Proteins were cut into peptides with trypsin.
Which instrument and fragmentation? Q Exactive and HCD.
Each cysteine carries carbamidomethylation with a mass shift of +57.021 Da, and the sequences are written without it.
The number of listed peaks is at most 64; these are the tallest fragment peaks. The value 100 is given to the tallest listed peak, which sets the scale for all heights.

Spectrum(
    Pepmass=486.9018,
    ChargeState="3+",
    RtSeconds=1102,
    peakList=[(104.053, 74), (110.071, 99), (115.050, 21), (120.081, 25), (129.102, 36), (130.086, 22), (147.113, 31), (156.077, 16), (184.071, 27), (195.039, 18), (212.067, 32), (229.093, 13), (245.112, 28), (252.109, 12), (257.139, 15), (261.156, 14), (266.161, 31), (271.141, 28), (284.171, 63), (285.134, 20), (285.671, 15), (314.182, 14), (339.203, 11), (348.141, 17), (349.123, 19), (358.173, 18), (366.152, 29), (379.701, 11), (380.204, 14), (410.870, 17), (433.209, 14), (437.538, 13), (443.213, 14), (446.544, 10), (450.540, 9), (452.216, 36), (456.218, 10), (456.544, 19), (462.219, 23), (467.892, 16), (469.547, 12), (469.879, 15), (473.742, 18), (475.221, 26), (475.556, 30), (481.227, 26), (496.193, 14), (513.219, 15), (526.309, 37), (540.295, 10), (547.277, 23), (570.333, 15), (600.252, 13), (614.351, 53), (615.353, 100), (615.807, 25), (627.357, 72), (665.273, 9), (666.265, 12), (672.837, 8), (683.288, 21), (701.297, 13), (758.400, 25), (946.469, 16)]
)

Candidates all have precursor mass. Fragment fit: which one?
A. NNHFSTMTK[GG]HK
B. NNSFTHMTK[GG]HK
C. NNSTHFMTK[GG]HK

Best fit: A
Matched b and y ions: 16 for A, 11 for B and 11 for C.

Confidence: firm, 99%
Marked peaks:
  110.071 imm(H)
  104.053 imm(M)
  627.357 y4
  284.171 y2
  526.309 y3
  129.102 y1-H2O
  212.067 b2-NH3
  266.161 y2-H2O
  147.113 y1
  366.152 b3
  481.227 precursor-NH3+++
  758.400 y5
  615.807 y9++
  120.081 imm(F)
  547.277 y8++
  130.086 y1-NH3
  683.288 b6-H2O
  285.134 internal-HF
  349.123 b3-NH3
  473.742 y7++
  348.141 b3-H2O
  410.870 y9+++
  946.469 y7
  513.219 b4
  257.139 internal-HF-CO
  380.204 internal-K[GG]H
  496.193 b4-NH3
  314.182 y4++
  229.093 b2
  701.297 b6
  600.252 b5
  252.109 internal-NH
  379.701 y5++